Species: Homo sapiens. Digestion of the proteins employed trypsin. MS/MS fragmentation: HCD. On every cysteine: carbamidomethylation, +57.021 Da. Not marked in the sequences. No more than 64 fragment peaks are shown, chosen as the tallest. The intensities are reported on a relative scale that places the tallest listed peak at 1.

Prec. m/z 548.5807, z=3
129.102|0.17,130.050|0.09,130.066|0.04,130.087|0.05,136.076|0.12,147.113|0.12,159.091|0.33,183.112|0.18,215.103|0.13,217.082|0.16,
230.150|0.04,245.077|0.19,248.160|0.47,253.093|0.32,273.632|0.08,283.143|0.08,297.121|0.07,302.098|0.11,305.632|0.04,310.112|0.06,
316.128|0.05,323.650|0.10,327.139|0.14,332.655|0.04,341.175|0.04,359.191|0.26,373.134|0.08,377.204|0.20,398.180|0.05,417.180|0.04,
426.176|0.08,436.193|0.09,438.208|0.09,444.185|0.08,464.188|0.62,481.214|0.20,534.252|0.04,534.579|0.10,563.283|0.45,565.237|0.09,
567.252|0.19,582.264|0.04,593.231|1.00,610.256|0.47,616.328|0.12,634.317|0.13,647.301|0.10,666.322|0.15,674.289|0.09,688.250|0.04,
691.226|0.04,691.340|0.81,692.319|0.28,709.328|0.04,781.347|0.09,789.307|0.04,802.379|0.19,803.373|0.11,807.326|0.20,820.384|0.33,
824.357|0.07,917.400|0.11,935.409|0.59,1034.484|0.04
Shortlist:
1. (+43.01)-HDGKEVDEGAWETK (70%)
2. HDGK(+43.01)EVDEGAWETK (30%)
Assignments (first sequence): y1-H2O 129.102 | y1-NH3 130.087 | y1 147.113 | immonium W 159.091 | internal-VD 215.103 | internal-DE-CO 217.082 | y2-H2O 230.150 | internal-DE 245.077 | y2 248.160 | y4-NH3(2+) 273.632 | b5-NH3(2+) 297.121 | internal-DEG 302.098 | b5(2+) 305.632 | internal-WE 316.128 | y3-H2O 359.191 | internal-DEGA 373.134 | y3 377.204 | internal-WET 417.180 | internal-EGAW 444.185 | b4-NH3 464.188 | b4 481.214 | y4 563.283 | y10(2+) 582.264 | b5-NH3 593.231 | b5 610.256 | y5 634.317 | y6 691.340 | b6 709.328 | y7-H2O 802.379 | b7-NH3 807.326 | y7 820.384 | b7 824.357 | y8-H2O 917.400 | y8 935.409 | y9 1034.484